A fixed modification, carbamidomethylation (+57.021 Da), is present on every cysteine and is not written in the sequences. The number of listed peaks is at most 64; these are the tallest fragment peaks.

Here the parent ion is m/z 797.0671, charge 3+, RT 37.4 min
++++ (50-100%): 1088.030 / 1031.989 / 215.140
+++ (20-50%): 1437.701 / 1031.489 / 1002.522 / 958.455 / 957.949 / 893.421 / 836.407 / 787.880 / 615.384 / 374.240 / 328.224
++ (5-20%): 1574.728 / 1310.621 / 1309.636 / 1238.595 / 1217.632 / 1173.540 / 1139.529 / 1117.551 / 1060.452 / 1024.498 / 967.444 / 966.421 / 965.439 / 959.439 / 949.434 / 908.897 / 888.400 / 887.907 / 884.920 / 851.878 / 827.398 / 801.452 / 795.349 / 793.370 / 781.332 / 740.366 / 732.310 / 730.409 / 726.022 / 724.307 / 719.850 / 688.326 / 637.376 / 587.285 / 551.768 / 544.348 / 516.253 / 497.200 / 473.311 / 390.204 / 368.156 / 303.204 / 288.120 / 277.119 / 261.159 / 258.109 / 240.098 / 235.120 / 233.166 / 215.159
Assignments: 303.204 = y3+ +GVK | 374.240 = y4+ +A | 473.311 = y5+ +V | 544.348 = y6+ +A | 615.384 = y7+ +A | 730.409 = y8+ +D | 801.452 = y9+ +A | 1002.522 = y11+ +SN | 1139.529 = y12+ +D(+21.98) | 1238.595 = y13+ +V | 1309.636 = y14+ +A | 1437.701 = y16+ +GA | 787.880 = y17++ +H | 836.407 = y18++ +P | 893.421 = y19++ +N | 957.949 = y20++ +E | 1031.489 = y21++ +F | 1088.030 = y22++ +I | 215.140 = b2+ +TI | 328.224 = b3+ +I | 887.907 = b17++ | 827.398 = y18-H2O++ | 884.920 = y19-NH3++ | 949.434 = y20-NH3++ | 233.166 = int IF-CO | 235.120 = int PH | 258.109 = int ADA | 261.159 = int IF | 277.119 = int FE | 390.204 = int IFE | 958.455 = y20++ iso1 | 1031.989 = y21++ iso1
Proposed peptide: TIIFENPHGAAVDSNADAAVAGVK and a sodium ion in place of a proton (+21.982 Da), position not fixed by the fragments
Match confidence: probable, 90%
Measured neutral mass: 2388.179 Da

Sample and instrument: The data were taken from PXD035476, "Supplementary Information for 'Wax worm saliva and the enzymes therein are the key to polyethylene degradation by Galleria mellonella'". The sample was taken from Galleria mellonella. Recorded for this sample: material: saliva; time: larva; medium: beeswax. The protease here was trypsin. Instrument of acquisition: Q Exactive HF.